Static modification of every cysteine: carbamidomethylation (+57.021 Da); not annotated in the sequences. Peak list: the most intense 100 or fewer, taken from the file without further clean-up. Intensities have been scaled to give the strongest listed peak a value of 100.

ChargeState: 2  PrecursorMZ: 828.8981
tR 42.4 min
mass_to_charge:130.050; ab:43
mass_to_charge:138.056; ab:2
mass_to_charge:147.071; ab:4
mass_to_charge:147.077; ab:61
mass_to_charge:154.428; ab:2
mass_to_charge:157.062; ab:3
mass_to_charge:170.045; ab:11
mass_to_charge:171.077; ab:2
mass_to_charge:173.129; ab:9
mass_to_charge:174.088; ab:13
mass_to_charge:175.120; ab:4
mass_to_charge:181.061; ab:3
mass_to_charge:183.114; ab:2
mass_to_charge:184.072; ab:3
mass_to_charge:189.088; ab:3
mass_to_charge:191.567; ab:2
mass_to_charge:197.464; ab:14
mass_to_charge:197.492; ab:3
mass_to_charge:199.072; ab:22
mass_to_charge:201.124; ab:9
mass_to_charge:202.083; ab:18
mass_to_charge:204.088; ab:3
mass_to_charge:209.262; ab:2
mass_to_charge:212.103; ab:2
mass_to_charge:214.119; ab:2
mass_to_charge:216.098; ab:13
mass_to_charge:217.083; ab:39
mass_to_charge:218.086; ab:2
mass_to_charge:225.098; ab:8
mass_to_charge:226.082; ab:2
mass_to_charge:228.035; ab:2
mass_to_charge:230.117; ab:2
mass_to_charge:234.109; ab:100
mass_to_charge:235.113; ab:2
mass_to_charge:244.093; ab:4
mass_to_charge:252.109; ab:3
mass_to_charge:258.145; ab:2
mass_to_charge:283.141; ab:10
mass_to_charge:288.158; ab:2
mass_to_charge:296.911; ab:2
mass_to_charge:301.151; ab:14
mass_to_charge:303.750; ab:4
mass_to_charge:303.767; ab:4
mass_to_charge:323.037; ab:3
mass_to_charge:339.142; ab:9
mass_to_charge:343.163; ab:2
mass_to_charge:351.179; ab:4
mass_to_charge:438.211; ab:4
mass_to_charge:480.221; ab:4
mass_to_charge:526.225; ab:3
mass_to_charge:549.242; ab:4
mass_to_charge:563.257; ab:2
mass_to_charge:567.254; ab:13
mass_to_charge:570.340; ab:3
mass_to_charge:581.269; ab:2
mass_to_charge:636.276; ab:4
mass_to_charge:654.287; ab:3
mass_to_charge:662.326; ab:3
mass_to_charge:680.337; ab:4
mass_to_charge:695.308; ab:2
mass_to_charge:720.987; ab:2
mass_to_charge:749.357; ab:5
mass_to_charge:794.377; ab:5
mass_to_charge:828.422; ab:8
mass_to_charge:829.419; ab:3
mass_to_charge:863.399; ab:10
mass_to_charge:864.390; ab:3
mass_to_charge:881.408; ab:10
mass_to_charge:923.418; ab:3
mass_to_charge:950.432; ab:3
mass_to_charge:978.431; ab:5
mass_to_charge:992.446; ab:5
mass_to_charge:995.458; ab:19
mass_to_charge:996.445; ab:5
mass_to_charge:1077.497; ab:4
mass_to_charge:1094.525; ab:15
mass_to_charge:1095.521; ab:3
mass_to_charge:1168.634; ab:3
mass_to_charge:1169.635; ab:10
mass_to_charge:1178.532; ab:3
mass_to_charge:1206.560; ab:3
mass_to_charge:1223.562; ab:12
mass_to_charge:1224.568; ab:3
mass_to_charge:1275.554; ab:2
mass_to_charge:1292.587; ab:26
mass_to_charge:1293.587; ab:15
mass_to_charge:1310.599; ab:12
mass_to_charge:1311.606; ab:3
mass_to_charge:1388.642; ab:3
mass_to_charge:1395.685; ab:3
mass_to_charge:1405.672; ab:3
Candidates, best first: {"NSVNELSHNVESISQ": 0.90, "NSVNELHSNVESISQ": 0.10}
Two adjacent residues could be the other way round.
Modified residues: none
Precursor error: +4.0 ppm
Matched intensity: 71%
Backbone bonds with an ion: 9 of 14
From protein: Fibrinogen beta chain (FGB, F6PH38)
Position in protein: 129-143
Neutral mass: 1655.782 Da
Termini: one end was not made by the enzyme
Ions assigned for the first candidate: 130.050 is y1-NH3 | 147.077 is y1 | 173.129 is LS-CO internal | 174.088 is a2 | 183.114 is LS-H2O internal | 184.072 is b2-H2O | 201.124 is LS internal | 202.083 is b2 | 214.119 is VN internal | 216.098 is y2-H2O | 217.083 is y2-NH3 | 218.086 is y2-NH3 13C | 225.098 is SH internal | 226.082 is NE-H2O internal | 234.109 is y2 | 235.113 is y2 13C | 244.093 is NE internal | 252.109 is HN internal | 283.141 is b3-H2O | 288.158 is SIS internal | 301.151 is b3 | 339.142 is SHN internal | 343.163 is VNE internal | 351.179 is HNV internal | 438.211 is SHNV internal | 480.221 is HNVE internal | 526.225 is b5-H2O | 863.399 is b8-H2O | 864.390 is b8-NH3 | 881.408 is b8 | 978.431 is b9-NH3 | 995.458 is b9 | 1077.497 is b10-NH3 | 1094.525 is b10 | 1095.521 is b10 13C | 1223.562 is b11 | 1224.568 is b11 13C | 1292.587 is b12-H2O | 1293.587 is b12-H2O 13C | 1310.599 is b12 | 1311.606 is b12 13C | 1405.672 is b13-H2O

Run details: Organism: Equus caballus. Sample details: material: dental pulp of cheek tooth; extract: guanidine hydrochloride extract. The protease here was trypsin. Note that the instrument was Q Exactive HF.